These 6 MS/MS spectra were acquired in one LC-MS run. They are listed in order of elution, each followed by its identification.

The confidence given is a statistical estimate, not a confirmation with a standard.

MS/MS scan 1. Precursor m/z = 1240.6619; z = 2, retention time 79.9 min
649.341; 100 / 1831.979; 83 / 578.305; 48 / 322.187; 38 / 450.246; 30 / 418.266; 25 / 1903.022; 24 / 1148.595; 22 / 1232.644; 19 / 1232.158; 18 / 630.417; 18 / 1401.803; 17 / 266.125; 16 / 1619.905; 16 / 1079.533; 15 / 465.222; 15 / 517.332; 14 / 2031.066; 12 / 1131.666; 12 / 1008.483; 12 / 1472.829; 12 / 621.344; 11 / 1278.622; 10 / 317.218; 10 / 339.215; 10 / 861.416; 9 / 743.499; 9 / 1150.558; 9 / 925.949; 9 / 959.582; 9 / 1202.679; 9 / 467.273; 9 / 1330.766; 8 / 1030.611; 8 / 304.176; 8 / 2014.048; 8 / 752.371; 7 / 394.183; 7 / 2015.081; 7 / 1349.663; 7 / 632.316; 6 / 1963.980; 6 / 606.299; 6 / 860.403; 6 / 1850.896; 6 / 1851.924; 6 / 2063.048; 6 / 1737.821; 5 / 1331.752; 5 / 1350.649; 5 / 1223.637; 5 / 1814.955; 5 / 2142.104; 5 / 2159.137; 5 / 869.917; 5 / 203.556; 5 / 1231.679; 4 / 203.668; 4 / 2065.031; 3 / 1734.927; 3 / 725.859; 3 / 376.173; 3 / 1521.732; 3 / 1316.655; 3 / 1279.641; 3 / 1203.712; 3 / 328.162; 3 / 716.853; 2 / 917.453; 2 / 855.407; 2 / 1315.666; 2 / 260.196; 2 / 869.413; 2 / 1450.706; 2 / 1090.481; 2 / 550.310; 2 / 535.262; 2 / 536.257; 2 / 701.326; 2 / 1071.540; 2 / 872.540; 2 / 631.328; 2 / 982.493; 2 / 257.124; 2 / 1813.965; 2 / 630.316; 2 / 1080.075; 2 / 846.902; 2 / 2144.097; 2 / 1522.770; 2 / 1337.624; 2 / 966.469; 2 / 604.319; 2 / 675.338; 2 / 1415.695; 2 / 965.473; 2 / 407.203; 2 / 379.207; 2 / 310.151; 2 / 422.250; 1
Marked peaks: 260.196: y2 +IK; 317.218: y3 +G; 418.266: y4 +T; 517.332: y5 +V; 630.417: y6 +L; 743.499: y7 +I; 872.540: y8 +E; 959.582: y9 +S; 1030.611: y10 +A; 1131.666: y11 +T; 1202.679: y12 +A; 1330.766: y13 +Q; 1401.803: y14 +A; 1472.829: y15 +A; 1619.905: y16 +F; 1734.927: y17 +D; 1831.979: y18 +P; 1903.022: y19 +A; 2031.066: y20 +Q; 2159.137: y21 +Q; 1080.075: y21(2+); 1148.595: y22(2+) +H; 322.187: b3 +AIH; 450.246: b4 +Q; 578.305: b5 +Q; 649.341: b6 +A; 861.416: b8 +PD; 1008.483: b9 +F; 1079.533: b10 +A; 1150.558: b11 +A; 1278.622: b12 +Q; 1349.663: b13 +A; 675.338: b13(2+); 1450.706: b14 +T; 725.859: b14(2+); 1521.732: b15 +A; 1737.821: b17 +SE; 869.413: b17(2+); 1850.896: b18 +I; 925.949: b18(2+); 1963.980: b19 +L; 982.493: b19(2+); 2063.048: b20 +V; 1813.965: y18-H2O; 1814.955: y18-NH3; 2014.048: y20-NH3; 2142.104: y21-NH3; 1071.540: y21-NH3(2+); 304.176: b3-H2O; 631.328: b6-H2O; 632.316: b6-NH3; 716.853: b14-H2O(2+); 752.371: b15-H2O(2+); 860.403: b17-H2O(2+); 917.453: b18-NH3(2+); 422.250: a4; 550.310: a5; 621.344: a6; 1231.679: parent-H2O(2+); 1232.158: parent-NH3(2+); 257.124: int(QQ); 266.125: int(HQ); 328.162: int(QQA); 379.207: int(IHQ); 394.183: int(HQQ); 465.222: int(HQQA)
Likeliest peptide: AIHQQAPDFAAQATASEILVTGIK
Confidence: 99%

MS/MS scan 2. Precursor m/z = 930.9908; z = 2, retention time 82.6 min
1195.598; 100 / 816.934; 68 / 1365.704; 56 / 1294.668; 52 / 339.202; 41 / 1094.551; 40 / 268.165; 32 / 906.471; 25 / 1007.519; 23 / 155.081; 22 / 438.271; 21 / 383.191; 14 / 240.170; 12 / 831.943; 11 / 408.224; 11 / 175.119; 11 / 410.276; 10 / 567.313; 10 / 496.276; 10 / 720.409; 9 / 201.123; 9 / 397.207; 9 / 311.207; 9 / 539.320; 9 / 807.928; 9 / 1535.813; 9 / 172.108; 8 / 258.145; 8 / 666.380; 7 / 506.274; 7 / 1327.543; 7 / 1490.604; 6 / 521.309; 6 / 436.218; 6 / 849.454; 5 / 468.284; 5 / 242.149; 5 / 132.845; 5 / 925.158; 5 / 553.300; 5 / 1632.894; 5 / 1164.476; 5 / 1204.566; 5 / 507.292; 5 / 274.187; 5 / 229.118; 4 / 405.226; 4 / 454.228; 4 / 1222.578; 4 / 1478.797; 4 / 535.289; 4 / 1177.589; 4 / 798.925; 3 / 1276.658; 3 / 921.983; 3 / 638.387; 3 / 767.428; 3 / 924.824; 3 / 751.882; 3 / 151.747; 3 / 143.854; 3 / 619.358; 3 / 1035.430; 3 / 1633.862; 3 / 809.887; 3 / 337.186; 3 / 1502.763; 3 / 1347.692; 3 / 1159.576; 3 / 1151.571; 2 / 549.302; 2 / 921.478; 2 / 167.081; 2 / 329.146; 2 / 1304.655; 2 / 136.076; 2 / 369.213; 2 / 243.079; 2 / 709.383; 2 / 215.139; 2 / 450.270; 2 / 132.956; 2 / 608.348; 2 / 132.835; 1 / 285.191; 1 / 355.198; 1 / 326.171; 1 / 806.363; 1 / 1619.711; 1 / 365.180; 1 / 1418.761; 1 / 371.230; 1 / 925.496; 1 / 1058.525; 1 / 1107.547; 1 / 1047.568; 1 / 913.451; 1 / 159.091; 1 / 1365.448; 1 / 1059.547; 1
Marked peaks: 175.119: y1 +R; 274.187: y2 +V; 405.226: y3 +M; 506.274: y4 +T; 619.358: y5 +L; 720.409: y6 +T; 849.454: y7 +E; 906.471: y8 +G; 1007.519: y9 +T; 1094.551: y10 +S; 1195.598: y11 +T; 1294.668: y12 +V; 1365.704: y13 +A; 1478.797: y14 +L; 1535.813: y15 +G; 816.934: y16(2+) +P; 229.118: b2 +DL; 326.171: b3 +P; 383.191: b4 +G; 496.276: b5 +L; 567.313: b6 +A; 666.380: b7 +V; 767.428: b8 +T; 1177.589: y11-H2O; 1276.658: y12-H2O; 1347.692: y13-H2O; 807.928: y16-H2O(2+); 365.180: b4-H2O; 549.302: b6-H2O; 201.123: a2; 355.198: a4; 468.284: a5; 539.320: a6; 638.387: a7; 921.983: parent-H2O(2+); 155.081: int(PG); 215.139: int(TL); 242.149: int(GLA); 268.165: int(LPG); 339.202: int(PGLA); 438.271: int(PGLAV)
Likeliest peptide: DLPGLAVTSTGETLTMVR
Confidence: 99%

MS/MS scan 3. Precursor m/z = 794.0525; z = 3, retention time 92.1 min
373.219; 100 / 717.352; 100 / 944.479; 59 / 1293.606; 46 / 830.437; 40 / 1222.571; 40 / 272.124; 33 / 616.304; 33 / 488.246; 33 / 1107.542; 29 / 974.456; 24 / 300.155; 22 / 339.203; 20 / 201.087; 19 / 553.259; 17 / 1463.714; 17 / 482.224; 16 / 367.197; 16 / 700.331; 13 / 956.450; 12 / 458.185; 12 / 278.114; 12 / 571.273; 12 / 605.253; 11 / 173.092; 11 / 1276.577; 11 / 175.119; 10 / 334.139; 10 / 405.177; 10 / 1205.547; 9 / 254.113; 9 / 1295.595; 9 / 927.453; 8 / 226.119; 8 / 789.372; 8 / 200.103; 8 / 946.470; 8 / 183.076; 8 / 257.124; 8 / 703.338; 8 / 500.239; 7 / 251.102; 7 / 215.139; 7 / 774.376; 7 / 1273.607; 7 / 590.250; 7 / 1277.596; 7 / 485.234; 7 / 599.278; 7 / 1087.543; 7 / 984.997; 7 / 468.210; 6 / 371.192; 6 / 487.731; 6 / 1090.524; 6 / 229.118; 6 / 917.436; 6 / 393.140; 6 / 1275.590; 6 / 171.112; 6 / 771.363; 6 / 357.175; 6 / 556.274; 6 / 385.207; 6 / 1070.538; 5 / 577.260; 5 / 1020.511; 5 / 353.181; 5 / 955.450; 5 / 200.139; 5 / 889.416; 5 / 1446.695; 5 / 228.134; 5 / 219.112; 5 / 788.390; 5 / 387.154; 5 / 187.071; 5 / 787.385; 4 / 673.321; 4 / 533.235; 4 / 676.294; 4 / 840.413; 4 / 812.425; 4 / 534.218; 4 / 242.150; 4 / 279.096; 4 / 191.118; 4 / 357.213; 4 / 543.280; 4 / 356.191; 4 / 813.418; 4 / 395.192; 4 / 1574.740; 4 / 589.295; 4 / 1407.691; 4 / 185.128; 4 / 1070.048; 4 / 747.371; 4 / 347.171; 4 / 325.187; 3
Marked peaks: 175.119: y1 +R; 373.219: y3 +PT; 488.246: y4 +D; 616.304: y5 +Q; 717.352: y6 +T; 830.437: y7 +L; 944.479: y8 +N; 1107.542: y9 +Y; 1222.571: y10 +D; 1293.606: y11 +A; 1463.714: y13 +GL; 1090.524: y20(2+); 201.087: b2 +EA; 272.124: b3 +A; 385.207: b4 +I; 500.239: b5 +D; 571.273: b6 +A; 789.372: b8 +FA; 917.436: b9 +Q; 974.456: b10 +G; 1087.543: b11 +L; 1273.607: b13 +AD; 356.191: y3-NH3; 599.278: y5-NH3; 812.425: y7-H2O; 927.453: y8-NH3; 1205.547: y10-NH3; 1275.590: y11-H2O; 1276.577: y11-NH3; 1446.695: y13-NH3; 1574.740: y14-NH3; 787.385: y14-H2O(2+); 183.076: b2-H2O; 254.113: b3-H2O; 367.197: b4-H2O; 482.224: b5-H2O; 553.259: b6-H2O; 700.331: b7-H2O; 771.363: b8-H2O; 956.450: b10-H2O; 173.092: a2; 357.213: a4; 543.280: a6; 171.112: int(GL); 185.128: int(AI); 187.071: int(DA); 191.118: int(AF-CO); 200.103: int(AQ); 200.139: int(NL-CO); 215.139: int(LT); 219.112: int(AF); 228.134: int(NL); 229.118: int(ID); 242.150: int(GLA); 251.102: int(DY-CO); 257.124: int(AQG); 278.114: int(YN); 279.096: int(DY); 300.155: int(AID); 334.139: int(DAF); 347.171: int(FAQ); 357.175: int(GLAD); 371.192: int(AAID); 393.140: int(DYN); 405.177: int(DAFA)
Likeliest peptide: EAAIDAFAQGLADYNLTQDPTR
Confidence: 99%

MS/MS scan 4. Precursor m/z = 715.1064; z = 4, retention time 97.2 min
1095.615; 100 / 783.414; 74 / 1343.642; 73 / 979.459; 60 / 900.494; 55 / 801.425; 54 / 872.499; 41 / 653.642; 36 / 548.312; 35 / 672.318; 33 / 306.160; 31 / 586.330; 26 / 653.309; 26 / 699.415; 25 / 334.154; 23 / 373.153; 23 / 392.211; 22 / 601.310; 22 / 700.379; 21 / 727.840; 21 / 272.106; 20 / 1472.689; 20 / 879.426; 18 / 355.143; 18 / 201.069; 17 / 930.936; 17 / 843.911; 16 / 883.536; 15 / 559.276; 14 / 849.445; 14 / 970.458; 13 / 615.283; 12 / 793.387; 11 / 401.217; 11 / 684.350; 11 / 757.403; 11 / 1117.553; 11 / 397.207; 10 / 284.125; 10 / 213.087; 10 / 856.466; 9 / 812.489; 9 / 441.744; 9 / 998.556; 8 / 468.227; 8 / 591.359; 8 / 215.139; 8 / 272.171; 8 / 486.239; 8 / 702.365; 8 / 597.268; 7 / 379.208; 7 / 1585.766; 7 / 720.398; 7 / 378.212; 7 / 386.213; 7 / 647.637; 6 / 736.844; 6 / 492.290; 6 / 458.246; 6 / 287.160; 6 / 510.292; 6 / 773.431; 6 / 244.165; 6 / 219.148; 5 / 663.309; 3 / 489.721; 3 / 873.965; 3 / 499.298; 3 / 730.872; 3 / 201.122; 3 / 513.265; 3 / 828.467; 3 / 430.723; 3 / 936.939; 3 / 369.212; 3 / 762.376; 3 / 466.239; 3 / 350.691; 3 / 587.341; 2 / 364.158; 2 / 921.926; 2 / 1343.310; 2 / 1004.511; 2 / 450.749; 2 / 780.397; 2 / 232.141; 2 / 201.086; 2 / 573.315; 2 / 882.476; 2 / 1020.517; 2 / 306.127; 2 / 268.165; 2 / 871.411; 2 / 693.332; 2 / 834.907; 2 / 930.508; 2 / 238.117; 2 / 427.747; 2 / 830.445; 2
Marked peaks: 232.141: y2 +GR; 379.208: y3 +F; 492.290: y4 +L; 591.359: y5 +V; 720.398: y6 +E; 849.445: y7 +E; 1117.553: y9 +HM; 559.276: y9(2+); 1343.642: y11 +PE; 672.318: y11(2+); 1472.689: y12 +E; 736.844: y12(2+); 1585.766: y13 +I; 793.387: y13(2+); 843.911: y14(2+) +T; 879.426: y15(2+) +A; 930.936: y16(2+) +C; 979.459: y17(2+) +P; 653.309: y17(3+); 601.310: b5; 700.379: b6 +V; 350.691: b6(2+); 801.425: b7 +T; 401.217: b7(2+); 900.494: b8 +V; 450.749: b8(2+); 615.283: y10-NH3(2+); 727.840: y12-H2O(2+); 834.907: y14-H2O(2+); 921.926: y16-H2O(2+); 970.458: y17-H2O(2+); 783.414: b7-H2O; 392.211: b7-H2O(2+); 882.476: b8-H2O; 441.744: b8-H2O(2+); 573.315: a5; 773.431: a7; 872.499: a8; 201.069: int(PC); 201.122: int(VT); 215.139: int(TI); 272.106: int(PCA); 373.153: int(PCAT); 486.239: int(PCATI); 653.642: y17(3+)+i
Likeliest peptide: AREPFVTVPCATIEPEHMEEVLFGR
Confidence: 90%
Probable second peptide in the scan: FWPDALLSLNPR, charge 2, m/z 714.88; its peaks: 272.171: y2; 334.154: b2; 386.213: y3; 499.298: y4; 586.330: y5; 699.415: y6; 883.536: y8; 998.556: y9; 1095.615: y10

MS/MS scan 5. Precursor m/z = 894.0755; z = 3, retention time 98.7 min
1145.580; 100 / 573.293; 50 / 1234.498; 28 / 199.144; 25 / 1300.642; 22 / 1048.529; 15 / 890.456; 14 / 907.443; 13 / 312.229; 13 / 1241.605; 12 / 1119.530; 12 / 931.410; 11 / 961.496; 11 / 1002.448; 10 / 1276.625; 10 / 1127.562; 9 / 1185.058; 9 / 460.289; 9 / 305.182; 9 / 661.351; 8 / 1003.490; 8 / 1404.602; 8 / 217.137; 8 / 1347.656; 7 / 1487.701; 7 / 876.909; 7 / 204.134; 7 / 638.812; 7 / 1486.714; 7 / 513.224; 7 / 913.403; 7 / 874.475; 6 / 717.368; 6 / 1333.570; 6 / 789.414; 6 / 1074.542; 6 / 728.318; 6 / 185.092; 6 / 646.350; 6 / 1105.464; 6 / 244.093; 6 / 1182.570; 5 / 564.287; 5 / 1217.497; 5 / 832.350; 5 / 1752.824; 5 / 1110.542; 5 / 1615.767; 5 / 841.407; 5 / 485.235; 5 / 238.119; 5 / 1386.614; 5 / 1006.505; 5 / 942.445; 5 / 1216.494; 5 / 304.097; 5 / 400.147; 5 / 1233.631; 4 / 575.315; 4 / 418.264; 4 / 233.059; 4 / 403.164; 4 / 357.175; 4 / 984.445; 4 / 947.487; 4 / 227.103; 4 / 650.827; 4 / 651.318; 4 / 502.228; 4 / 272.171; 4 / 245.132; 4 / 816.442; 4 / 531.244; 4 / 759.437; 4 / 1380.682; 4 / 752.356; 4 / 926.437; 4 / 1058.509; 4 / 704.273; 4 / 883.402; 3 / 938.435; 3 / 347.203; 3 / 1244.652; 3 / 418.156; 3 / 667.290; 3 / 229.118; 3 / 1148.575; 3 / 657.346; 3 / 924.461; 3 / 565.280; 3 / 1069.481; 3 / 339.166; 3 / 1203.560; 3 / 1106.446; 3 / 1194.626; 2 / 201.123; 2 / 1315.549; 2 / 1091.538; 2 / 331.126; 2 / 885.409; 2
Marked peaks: 204.134: y2 +GK; 305.182: y3 +T; 418.264: y4 +L; 661.351: y6 +NE; 789.414: y7 +Q; 890.456: y8 +T; 961.496: y9 +A; 1048.529: y10 +S; 1145.580: y11 +P; 573.293: y11(2+); 1276.625: y12 +M; 638.812: y12(2+); 1347.656: y13 +A; 331.126: b4; 418.156: b5 +S; 531.244: b6 +I; 832.350: b8 +WD; 931.410: b9 +V; 1002.448: b10 +A; 1105.464: b11 +C; 1234.498: b12 +E; 1333.570: b13 +V; 1404.602: b14 +A; 201.123: y4-NH3(2+); 1127.562: y11-H2O; 564.287: y11-H2O(2+); 400.147: b5-H2O; 513.224: b6-H2O; 913.403: b9-H2O; 984.445: b10-H2O; 1216.494: b12-H2O; 1315.549: b13-H2O; 1386.614: b14-H2O; 185.092: int(PS); 229.118: int(EV); 233.059: int(CE); 244.093: int(NE); 304.097: int(ACE); 339.166: int(NEL-H2O); 357.175: int(NEL); 403.164: int(VACE); 485.235: int(QNEL); 502.228: int(SIWD); 1217.497: b12-H2O+i
Likeliest peptide: SGEGSIWDVACEVAMPSATQNELTGK
Confidence: 90%
Probable second peptide in the scan: VVLMGDTLVHEWPEAEDLADIATR, charge 3, m/z 894.11; its peaks: 199.144: b2; 312.229: b3; 347.203: y3; 460.289: y4; 575.315: y5; 646.350: y6; 759.437: y7; 1074.542: y10; 1194.626: b11; 1300.642: y12; 1486.714: y13; 1615.767: y14; 1752.824: y15

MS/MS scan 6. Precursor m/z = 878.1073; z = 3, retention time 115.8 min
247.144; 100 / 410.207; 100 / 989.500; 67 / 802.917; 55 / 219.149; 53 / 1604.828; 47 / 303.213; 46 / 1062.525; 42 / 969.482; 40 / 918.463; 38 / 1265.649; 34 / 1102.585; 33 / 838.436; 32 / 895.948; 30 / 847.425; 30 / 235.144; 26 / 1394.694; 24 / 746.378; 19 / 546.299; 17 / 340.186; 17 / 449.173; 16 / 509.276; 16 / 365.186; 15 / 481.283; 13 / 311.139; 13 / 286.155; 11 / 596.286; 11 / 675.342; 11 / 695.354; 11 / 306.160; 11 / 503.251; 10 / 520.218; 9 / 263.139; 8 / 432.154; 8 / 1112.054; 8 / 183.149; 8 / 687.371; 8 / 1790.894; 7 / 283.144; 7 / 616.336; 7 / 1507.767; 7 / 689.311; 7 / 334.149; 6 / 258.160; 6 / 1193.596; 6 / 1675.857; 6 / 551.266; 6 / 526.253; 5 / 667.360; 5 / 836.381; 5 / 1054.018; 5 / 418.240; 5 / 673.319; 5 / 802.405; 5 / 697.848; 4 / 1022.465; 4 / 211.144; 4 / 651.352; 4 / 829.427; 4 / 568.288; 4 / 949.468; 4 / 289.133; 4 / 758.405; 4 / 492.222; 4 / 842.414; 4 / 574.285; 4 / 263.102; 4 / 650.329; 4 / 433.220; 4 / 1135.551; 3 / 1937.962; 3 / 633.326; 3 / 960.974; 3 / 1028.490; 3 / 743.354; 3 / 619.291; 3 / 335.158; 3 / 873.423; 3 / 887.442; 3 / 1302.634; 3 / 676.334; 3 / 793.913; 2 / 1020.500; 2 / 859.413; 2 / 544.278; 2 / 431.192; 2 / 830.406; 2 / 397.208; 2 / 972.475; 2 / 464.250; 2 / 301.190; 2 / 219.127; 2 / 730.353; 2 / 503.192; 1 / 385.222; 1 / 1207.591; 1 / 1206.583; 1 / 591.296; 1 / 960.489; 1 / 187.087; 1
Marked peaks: 303.213: y2 +KR; 418.240: y3 +D; 546.299: y5 +GA; 675.342: y6 +E; 746.378: y7 +A; 847.425: y8 +T; 918.463: y9 +A; 989.500: y10 +A; 1102.585: y11 +I; 1265.649: y12 +Y; 633.326: y12(2+); 1394.694: y13 +E; 697.848: y13(2+); 1507.767: y14 +I; 1604.828: y15 +P; 802.917: y15(2+); 1675.857: y16 +A; 838.436: y16(2+); 1790.894: y17 +D; 895.948: y17(2+); 1937.962: y18 +F; 969.482: y18(2+); 1062.525: y19(2+) +W; 1112.054: y20(2+) +V; 1193.596: y21(2+) +Y; 247.144: b2 +VF; 410.207: b3 +Y; 509.276: b4 +V; 695.354: b5 +W; 1028.490: b8 +FDA; 830.406: y8-NH3; 972.475: y10-NH3; 793.913: y15-H2O(2+); 887.442: y17-NH3(2+); 960.974: y18-NH3(2+); 1054.018: y19-NH3(2+); 219.149: a2; 481.283: a4; 667.360: a5; 183.149: int(PI-CO); 211.144: int(PI); 235.144: int(YV-CO); 258.160: int(VW-CO); 263.102: int(FD); 263.139: int(YV); 283.144: int(FY-CO); 286.155: int(VW); 311.139: int(FY); 340.186: int(PIE); 397.208: int(DAPI); 431.192: int(FDAP); 433.220: int(VWF); 503.251: int(PIEY); 520.218: int(WFDA); 596.286: int(FYVW); 616.336: int(PIEYI); 687.371: int(PIEYIA)
Likeliest peptide: VFYVWFDAPIEYIAATAEGADKR
Confidence: 99%

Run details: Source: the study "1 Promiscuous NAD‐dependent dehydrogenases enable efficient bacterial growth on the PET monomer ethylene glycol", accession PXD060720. Sampled organism(s): Paracoccus denitrificans SD1. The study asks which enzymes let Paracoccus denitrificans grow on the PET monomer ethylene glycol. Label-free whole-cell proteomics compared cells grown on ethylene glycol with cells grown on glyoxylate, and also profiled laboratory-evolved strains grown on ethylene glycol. Digested with trypsin. Mass spectrometer: Orbitrap Exploris 480. Fragmentation method: HCD.